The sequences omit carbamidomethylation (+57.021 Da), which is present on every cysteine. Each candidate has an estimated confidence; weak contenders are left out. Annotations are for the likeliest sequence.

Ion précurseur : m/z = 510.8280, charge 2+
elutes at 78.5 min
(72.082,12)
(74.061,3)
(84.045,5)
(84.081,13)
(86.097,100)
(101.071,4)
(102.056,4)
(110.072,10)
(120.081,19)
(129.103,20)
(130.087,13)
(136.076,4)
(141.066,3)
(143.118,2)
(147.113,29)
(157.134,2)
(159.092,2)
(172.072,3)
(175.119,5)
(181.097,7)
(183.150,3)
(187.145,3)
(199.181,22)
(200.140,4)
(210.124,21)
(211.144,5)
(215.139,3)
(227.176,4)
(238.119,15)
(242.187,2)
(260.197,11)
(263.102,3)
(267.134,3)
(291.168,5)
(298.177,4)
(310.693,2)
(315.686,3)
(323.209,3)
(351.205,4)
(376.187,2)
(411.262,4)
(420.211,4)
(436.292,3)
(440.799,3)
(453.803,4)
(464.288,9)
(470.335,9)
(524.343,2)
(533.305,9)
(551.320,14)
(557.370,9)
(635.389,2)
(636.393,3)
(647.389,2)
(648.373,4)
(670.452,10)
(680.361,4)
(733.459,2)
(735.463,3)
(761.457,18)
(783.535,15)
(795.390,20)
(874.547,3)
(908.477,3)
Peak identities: 147.11 y1 +K; 260.20 y2 +I; 470.34 y4 +PL; 557.37 y5 +S; 670.45 y6 +I; 783.54 y7 +L; 440.80 y8++ +P; 141.07 b2 +GT[-18.0106]; 238.12 b3 +P; 351.21 b4 +L; 464.29 b5 +I; 551.32 b6 +S; 648.37 b7 +P; 761.46 b8 +L; 874.55 b9 +I; 129.10 y1-H2O; 130.09 y1-NH3; 242.19 y2-H2O; 533.31 b6-H2O; 210.12 a3; 323.21 a4; 436.29 a5; 733.46 a8; 181.10 internal T[-18.0106]P; 183.15 internal PL-CO; 199.18 internal LI-CO; 211.14 internal PL; 227.18 internal LI; 298.18 internal ISP; 411.26 internal PLIS; 84.08 imm K-NH3; 86.10 imm L/I
First choice: GT[-18.0106]PLISPLIK (highly likely, 90%)
Modifications: dehydration on T2; Theoretical neutral mass: 1019.6379 Da; Precursor mass error: +3.5 ppm; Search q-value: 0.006; Organism: Homo sapiens; Residues whose order the peaks leave open: G1-T2

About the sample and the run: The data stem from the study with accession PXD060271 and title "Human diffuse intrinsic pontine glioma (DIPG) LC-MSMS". Biological source: Homo sapiens. The proteins had been digested by trypsin. How were the spectra acquired? On Q Exactive HF, using HCD.